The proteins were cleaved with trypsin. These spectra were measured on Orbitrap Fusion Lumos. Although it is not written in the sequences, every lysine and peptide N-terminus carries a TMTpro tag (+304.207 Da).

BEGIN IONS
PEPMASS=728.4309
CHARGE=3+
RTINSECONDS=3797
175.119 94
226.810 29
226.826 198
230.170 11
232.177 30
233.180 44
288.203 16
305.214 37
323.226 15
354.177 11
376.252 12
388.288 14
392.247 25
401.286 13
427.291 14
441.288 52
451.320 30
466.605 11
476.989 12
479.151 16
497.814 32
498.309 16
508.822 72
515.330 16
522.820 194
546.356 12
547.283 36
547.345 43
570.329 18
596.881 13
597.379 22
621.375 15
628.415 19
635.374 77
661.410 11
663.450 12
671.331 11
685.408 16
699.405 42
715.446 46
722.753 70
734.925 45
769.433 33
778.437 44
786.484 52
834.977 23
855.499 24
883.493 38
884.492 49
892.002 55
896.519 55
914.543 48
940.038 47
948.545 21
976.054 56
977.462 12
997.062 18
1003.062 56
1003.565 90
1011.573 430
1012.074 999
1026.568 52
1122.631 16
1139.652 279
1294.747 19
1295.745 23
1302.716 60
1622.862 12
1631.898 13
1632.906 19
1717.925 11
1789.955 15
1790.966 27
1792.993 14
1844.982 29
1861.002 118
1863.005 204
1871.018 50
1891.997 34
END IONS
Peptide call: SGKYPQQASLNLLR
ID confidence: 0.99
PTMs: only the fixed ones; Formula: C85[13C]14H165N23[15N]4O27; Monoisotopic mass: 2182.2719 Da; Bonds covered: 11 of 13; Measured neutral mass: 2182.271 Da; Order not fixed by the main ion series: G2-K3, P5-Q6
Fragment annotation:
y1+: 175.12
y2+: 288.20
intact tag: 305.21
internal-PQQ: 354.18
b1+: 392.25
y3+: 401.29
b3++: 441.29
y4+: 515.33
b4++: 522.82
y10++: 570.33
y5+: 628.42
b6++: 635.37
b7++: 699.41
y6+: 715.45
prec-NH3+++: 722.75
b8++: 734.93
b9-H2O++: 769.43
b9++: 778.44
y7+: 786.48
b10++: 834.98
b11-NH3++: 883.49
b11++: 892.00
y13++: 896.52
y8+: 914.54
b12-NH3++: 940.04
b12++: 948.55
y10-NH3+: 1122.63
y10+: 1139.65
y11+: 1302.72